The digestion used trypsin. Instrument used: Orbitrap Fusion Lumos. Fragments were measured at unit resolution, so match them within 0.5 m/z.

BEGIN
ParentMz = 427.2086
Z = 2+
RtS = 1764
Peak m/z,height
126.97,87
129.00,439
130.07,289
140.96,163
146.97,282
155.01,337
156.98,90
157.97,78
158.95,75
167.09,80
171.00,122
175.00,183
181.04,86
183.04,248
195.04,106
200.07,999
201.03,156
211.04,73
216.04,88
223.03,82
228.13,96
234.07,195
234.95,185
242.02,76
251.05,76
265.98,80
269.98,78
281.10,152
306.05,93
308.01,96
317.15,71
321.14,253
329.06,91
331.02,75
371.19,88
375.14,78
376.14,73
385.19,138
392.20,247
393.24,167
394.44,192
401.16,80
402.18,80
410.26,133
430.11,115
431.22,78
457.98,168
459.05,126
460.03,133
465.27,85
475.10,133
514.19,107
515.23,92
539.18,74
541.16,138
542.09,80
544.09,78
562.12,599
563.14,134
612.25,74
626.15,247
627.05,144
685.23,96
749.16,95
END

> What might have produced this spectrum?
NISM[+15.9949]ASSK
Confidence: 99%
Alternative assignments: nothing close

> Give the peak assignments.
200.07 (a2) | 129.00 (y1-H2O) | 146.97 (y1) | 321.14 (y3) | 626.15 (y6) | 392.20 (y4) | 234.07 (y2) | 228.13 (b2) | 216.04 (y2-H2O) | 375.14 (y4-NH3) | 269.98 (y5^2) | 539.18 (y5) | 211.04 (b2-NH3)

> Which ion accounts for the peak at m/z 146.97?
m/z: 146.97 | Ion: y1 | Description: the last residue (K), charge 1+

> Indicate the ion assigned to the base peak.
The ion a2 gives the peak at m/z 200.07; it corresponds to the first 2 residues (NI), charge 1+, minus CO.

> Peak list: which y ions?
y1, y2, y3, y4, y5 and y6.

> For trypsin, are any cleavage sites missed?
None.